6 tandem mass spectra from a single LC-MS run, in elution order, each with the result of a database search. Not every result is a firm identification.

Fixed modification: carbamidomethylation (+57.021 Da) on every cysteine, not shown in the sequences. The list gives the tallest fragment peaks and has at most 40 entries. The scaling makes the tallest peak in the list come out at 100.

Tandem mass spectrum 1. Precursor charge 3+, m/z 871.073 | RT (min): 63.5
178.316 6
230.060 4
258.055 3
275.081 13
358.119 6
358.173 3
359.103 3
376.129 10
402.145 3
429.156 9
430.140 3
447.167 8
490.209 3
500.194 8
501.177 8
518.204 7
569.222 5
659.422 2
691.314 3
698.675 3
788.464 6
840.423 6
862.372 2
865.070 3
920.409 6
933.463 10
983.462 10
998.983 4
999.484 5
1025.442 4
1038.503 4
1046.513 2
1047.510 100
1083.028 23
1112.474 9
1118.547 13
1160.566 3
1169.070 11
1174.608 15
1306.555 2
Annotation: [(659.422, "y6"), (788.464, "y7"), (1174.608, "y11"), (840.423, "y16++"), (933.463, "y17++"), (998.983, "y18++"), (1047.510, "y19++"), (1083.028, "y20++"), (1118.547, "y21++"), (1169.070, "y22++"), (275.081, "b2"), (376.129, "b3"), (447.167, "b4"), (518.204, "b5"), (1038.503, "y19-H2O++"), (1160.566, "y22-NH3++"), (258.055, "b2-NH3"), (358.119, "b3-H2O"), (359.103, "b3-NH3"), (429.156, "b4-H2O"), (430.140, "b4-NH3"), (500.194, "b5-H2O"), (501.177, "b5-NH3"), (490.209, "a5"), (865.070, "precursor-H2O+++"), (358.173, "NTAA internal"), (999.484, "y18++ iso1")]
Peptide call: CNTAAPMWLN[Ammonia-loss]GTHPSSDEGIVSRK
ID confidence: speculative

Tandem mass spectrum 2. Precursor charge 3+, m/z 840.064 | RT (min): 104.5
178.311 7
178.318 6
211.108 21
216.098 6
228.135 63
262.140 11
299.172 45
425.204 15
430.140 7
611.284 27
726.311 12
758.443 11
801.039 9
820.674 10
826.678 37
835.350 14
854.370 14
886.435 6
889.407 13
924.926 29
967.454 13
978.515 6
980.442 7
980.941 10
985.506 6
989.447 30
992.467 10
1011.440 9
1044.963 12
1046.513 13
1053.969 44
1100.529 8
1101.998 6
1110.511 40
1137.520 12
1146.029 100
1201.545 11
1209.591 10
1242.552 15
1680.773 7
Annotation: [(262.140, "y2"), (425.204, "y3"), (611.284, "y4"), (726.311, "y5"), (854.370, "y6"), (967.454, "y7"), (1209.591, "y9"), (889.407, "y14++"), (924.926, "y15++"), (989.447, "y16++"), (1053.969, "y17++"), (1110.511, "y18++"), (1146.029, "y19++"), (228.135, "b2"), (299.172, "b3"), (980.442, "y16-H2O++"), (980.941, "y16-NH3++"), (1044.963, "y17-H2O++"), (1101.998, "y18-NH3++"), (1137.520, "y19-NH3++"), (1201.545, "y20-NH3++"), (211.108, "b2-NH3")]
Peptide call: VQALEEAN[Ammonia-loss]NDLENKIQDWYDK
ID confidence: tentative
Other possibilities: VQALEEANN[Ammonia-loss]DLENKIQDWYDK [speculative]

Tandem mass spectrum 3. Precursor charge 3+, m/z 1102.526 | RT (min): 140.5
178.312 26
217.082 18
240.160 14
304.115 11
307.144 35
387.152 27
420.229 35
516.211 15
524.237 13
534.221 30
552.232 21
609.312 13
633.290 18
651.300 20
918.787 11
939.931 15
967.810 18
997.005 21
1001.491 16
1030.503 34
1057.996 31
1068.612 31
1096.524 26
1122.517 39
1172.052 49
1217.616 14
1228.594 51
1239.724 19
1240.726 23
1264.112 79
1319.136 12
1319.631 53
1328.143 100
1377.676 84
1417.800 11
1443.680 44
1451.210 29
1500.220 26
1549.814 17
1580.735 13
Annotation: [(307.144, "y2"), (420.229, "y3"), (1217.616, "y11"), (609.312, "y11++"), (939.931, "y16++"), (1057.996, "y18++"), (1122.517, "y19++"), (1172.052, "y20++"), (1228.594, "y21++"), (1264.112, "y22++"), (1328.143, "y23++"), (1377.676, "y24++"), (1451.210, "y25++"), (1001.491, "y26+++"), (1030.503, "y27+++"), (217.082, "b2"), (304.115, "b3"), (552.232, "b5"), (651.300, "b6"), (1443.680, "b26++"), (1500.220, "b27++"), (1319.136, "y23-H2O++"), (1319.631, "y23-NH3++"), (387.152, "b4-H2O"), (534.221, "b5-H2O"), (633.290, "b6-H2O"), (524.237, "a5"), (1096.524, "precursor-H2O+++")]
Peptide call: TN[Deamidated]STFVQALVEHVKEECDRLGPGMADICK
ID confidence: firm
Residues the ladder does not order: T1-N2, H12-V13, K14-D18, R19-D26, C28-K29

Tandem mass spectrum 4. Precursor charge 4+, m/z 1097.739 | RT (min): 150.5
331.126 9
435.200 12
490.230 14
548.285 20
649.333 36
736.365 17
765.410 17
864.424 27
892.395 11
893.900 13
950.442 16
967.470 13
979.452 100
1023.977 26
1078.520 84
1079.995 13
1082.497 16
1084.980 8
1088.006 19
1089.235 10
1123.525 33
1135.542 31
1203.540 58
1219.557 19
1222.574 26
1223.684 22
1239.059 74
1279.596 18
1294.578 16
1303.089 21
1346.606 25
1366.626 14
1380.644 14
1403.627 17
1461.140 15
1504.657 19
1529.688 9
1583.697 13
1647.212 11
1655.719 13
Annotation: [(765.410, "y6"), (967.470, "y8"), (1082.497, "y9"), (1219.557, "y10"), (1366.626, "y11"), (1529.688, "y12"), (893.900, "y14++"), (950.442, "y15++"), (1023.977, "y16++"), (1088.006, "y17++"), (1123.525, "y18++"), (1203.540, "y19++"), (1239.059, "y20++"), (1303.089, "y21++"), (1346.606, "y22++"), (1403.627, "y23++"), (435.200, "b3"), (548.285, "b4"), (649.333, "b5"), (736.365, "b6"), (864.424, "b7"), (979.452, "b8"), (490.230, "b8++"), (1078.520, "b9"), (1135.542, "b10"), (1222.574, "b11"), (1279.596, "b12"), (1380.644, "b13"), (1294.578, "y21-NH3++"), (331.126, "SQD internal")]
Peptide call: RYN[Deamidated]LTSQDVGSGTSNNSQACAQFLEQYFHDSDLAQFMR at M+1
ID confidence: good
Residues the ladder does not order: R1-N3, S14-N15, E25-Q26, S31-D32, L33-R38

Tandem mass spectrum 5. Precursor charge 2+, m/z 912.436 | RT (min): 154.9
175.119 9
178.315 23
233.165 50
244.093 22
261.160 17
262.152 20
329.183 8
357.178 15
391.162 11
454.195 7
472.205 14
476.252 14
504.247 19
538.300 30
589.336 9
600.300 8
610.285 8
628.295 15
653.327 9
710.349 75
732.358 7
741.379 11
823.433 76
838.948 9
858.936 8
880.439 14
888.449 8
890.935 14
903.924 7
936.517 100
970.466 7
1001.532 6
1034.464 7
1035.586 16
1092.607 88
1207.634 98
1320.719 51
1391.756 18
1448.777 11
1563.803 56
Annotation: nothing assigned
Peptide call: unknown

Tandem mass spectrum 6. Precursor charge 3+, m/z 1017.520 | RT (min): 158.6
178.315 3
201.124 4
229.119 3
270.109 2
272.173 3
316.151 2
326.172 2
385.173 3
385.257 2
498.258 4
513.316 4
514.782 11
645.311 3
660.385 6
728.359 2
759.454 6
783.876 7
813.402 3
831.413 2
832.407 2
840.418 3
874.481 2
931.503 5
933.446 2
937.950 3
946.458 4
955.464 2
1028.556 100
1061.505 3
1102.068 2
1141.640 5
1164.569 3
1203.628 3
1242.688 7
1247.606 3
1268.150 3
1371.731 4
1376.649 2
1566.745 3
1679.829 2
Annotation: [(272.173, "y2"), (385.257, "y3"), (513.316, "y5"), (660.385, "y6"), (759.454, "y7"), (874.481, "y8"), (931.503, "y9"), (1028.556, "y10"), (514.782, "y10++"), (1141.640, "y11"), (1242.688, "y12"), (1371.731, "y13"), (1203.628, "y22++"), (1268.150, "y23++"), (229.119, "b2"), (316.151, "b3"), (645.311, "b6"), (831.413, "b8"), (1566.745, "b14"), (783.876, "b14++"), (1679.829, "b15"), (840.418, "b15++"), (955.464, "b17++"), (1102.068, "y20-NH3++"), (385.173, "b4-H2O"), (498.258, "b5-H2O"), (813.402, "b8-H2O"), (946.458, "b17-H2O++"), (201.124, "a2"), (270.109, "PGD internal")]
Peptide call: N[Deamidated]LSSLESVQLDHNQLETLPGDVFGALPR
ID confidence: firm
Residues the ladder does not order: N1-L2, S4-L5, S7-V8, Q9-Q14, G24-A25, P27-R28

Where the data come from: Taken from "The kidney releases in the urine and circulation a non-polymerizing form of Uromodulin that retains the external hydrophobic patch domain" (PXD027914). The biological material was derived from Homo sapiens. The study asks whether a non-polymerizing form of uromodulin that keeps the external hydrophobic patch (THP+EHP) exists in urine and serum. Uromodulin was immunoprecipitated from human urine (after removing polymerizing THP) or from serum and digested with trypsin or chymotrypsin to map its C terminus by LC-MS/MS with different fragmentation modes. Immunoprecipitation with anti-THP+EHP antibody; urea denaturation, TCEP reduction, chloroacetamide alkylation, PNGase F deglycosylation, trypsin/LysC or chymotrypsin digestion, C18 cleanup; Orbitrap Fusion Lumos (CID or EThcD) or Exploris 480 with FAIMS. Experimental condition: method: Orbitrap Fusion Lumos, trypsin digest, EThcD. Digestion enzyme: trypsin. The data were collected using HCD fragmentation.